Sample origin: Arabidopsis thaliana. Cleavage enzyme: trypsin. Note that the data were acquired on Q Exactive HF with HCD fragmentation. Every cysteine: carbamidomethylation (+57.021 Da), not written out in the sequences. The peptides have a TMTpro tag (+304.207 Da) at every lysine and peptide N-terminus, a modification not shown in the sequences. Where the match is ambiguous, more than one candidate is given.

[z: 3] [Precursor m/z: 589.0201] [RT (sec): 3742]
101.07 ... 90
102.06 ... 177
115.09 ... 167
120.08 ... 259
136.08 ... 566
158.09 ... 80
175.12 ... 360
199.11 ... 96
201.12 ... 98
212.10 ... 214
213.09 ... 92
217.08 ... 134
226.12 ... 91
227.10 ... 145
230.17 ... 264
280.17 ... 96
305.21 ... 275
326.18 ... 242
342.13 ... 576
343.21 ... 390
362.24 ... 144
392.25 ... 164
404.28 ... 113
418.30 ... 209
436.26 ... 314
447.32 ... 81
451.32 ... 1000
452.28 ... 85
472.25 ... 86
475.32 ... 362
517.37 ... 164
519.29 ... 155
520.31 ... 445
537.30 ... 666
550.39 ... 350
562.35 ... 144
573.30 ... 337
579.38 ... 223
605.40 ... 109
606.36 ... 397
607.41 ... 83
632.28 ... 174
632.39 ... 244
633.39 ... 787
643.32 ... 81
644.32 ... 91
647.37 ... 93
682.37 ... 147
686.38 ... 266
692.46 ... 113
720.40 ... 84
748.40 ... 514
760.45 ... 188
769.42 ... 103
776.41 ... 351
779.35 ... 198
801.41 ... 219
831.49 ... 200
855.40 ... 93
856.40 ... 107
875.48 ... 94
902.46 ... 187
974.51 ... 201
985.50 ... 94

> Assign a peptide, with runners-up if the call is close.
GSALPEDVLQK
Estimated probability: 99%

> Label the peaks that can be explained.
451.32	y1 +K
579.38	y2 +Q
692.46	y3 +L
362.24	b1 +G
520.31	b3 +SA
633.39	b4 +L
974.51	b7 +PED
562.35	y2-NH3
605.40	a4
342.13	internal-PED
101.07	immonium Q
102.06	immonium E
305.21	intact tag

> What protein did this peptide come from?
U4/U6 small nuclear ribonucleoprotein Prp31 homolog (PRP31, Q8RXN6), residues 177 to 187; number of other genes with the same peptide: 1.

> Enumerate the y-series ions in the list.
y1, y2 and y3.

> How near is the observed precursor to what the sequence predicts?
From the calculated m/z, 589.0166, an error of +6.0 ppm follows.

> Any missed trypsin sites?
None present.